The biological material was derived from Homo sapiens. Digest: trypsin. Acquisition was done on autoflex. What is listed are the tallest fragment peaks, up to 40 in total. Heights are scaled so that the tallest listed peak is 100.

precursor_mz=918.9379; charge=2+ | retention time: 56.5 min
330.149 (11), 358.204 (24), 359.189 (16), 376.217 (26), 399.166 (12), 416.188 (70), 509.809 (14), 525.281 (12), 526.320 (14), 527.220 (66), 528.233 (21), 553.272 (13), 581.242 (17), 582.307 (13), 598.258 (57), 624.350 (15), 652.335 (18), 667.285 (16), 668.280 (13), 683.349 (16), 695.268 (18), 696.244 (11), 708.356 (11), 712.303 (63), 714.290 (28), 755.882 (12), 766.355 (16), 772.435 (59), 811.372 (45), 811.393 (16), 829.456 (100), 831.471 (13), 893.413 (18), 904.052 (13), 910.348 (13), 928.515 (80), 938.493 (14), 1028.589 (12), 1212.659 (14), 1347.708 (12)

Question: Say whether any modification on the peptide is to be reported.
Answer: Reportable modification: yes; cyclisation to pyroglutamate on the N-terminus and phosphorylation on S4.

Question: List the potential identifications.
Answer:
1. (-17.03)-QFAS(+79.97)QANVVGPWIQTK (prob. 0.99)

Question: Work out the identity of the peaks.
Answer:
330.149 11 b3
358.204 24 y3-H2O
359.189 16 y3-NH3
376.217 26 y3
399.166 12 b4-H3PO4
416.188 70 none
509.809 14 none
525.281 12 internal PWIQ
526.320 14 none
527.220 66 b5-H3PO4
528.233 21 none
553.272 13 none
581.242 17 none
582.307 13 none
598.258 57 b6-H3PO4
624.350 15 none
652.335 18 none
667.285 16 none
668.280 13 none
683.349 16 none
695.268 18 none
696.244 11 b6
708.356 11 none
712.303 63 b7-H3PO4
714.290 28 none
755.882 12 none
766.355 16 none
772.435 59 y6
811.372 45 b8-H3PO4
811.393 16 none
829.456 100 y7
831.471 13 none
893.413 18 none
904.052 13 none
910.348 13 none
928.515 80 y8
938.493 14 none
1028.589 12 none
1212.659 14 y11
1347.708 12 none

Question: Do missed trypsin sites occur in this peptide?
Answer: No site was missed.

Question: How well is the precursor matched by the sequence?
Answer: +0.3 ppm, based on a calculated m/z of 918.9377.

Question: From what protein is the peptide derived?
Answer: Alpha-actinin-4 (ACTN4, O43707), residues 653 to 668.